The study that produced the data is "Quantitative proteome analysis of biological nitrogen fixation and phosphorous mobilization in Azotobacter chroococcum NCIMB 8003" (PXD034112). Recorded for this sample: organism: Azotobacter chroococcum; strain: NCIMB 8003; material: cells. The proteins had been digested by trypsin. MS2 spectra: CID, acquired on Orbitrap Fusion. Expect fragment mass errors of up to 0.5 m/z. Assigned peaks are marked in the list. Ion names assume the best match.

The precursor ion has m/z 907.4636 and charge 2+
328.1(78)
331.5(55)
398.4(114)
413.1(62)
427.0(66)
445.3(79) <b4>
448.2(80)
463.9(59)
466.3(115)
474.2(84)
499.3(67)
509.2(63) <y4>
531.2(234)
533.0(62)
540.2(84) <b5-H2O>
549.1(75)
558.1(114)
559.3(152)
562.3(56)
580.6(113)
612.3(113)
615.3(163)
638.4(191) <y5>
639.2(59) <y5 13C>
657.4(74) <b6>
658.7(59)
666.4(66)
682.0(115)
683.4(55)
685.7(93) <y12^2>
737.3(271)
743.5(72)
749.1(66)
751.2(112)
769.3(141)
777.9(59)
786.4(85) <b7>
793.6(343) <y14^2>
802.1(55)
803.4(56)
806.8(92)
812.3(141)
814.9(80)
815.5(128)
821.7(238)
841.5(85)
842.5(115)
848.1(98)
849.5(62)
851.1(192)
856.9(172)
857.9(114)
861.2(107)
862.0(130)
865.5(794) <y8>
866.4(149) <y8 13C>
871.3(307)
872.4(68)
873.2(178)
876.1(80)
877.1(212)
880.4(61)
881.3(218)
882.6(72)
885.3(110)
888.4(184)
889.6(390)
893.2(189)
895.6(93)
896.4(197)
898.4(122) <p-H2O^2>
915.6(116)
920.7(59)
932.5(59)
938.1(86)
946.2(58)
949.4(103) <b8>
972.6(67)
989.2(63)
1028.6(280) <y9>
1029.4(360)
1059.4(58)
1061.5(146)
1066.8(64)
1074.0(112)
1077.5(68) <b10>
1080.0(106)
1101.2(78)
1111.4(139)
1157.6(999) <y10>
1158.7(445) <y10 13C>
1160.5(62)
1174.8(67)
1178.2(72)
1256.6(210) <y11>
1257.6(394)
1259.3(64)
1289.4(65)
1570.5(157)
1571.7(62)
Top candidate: VETDLVEYGAVEQHPK
Assignment confidence: firm
Mods: none
Molecular formula: C80H124N20O28
Calculated mass: 1812.8894 Da
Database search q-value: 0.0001
Measured neutral mass: 1812.913 Da